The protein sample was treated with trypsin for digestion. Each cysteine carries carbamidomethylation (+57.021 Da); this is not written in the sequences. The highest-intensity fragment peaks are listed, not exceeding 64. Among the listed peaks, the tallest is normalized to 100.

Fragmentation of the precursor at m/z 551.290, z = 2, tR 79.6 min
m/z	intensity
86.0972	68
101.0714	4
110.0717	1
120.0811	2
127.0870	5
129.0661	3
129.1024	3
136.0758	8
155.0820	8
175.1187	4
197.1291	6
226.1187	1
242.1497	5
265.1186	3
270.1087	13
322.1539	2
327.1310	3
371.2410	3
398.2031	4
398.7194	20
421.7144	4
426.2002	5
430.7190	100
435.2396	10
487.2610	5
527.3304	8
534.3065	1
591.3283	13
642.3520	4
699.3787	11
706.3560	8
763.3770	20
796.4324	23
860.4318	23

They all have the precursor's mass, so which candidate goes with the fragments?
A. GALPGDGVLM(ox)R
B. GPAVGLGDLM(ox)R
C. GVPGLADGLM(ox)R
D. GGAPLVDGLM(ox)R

GALPGDGVLM(ox)R (A). For the b and y ions, the match counts are 12 for A, 5 for B, 3 for C and 4 for D.

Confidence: 99%
Peaks accounted for: y8(2+) (430.7190); imm. L/I (86.0972); y8 (860.4318); y8-CH4SO (796.4324); y8-CH4SO(2+) (398.7194); y7 (763.3770); internal PGD (270.1087); y5 (591.3283); y7-CH4SO (699.3787); y3 (435.2396); y6 (706.3560); internal PG (155.0820); y5-CH4SO (527.3304); b3 (242.1497); y9(2+) (487.2610); internal PGDGV (426.2002); internal PG-CO (127.0870); y8-H2O(2+) (421.7144); a2 (101.0714); y1 (175.1187); internal PGDG (327.1310); y3-CH4SO (371.2410); b2 (129.0661); y2 (322.1539); y4 (534.3065)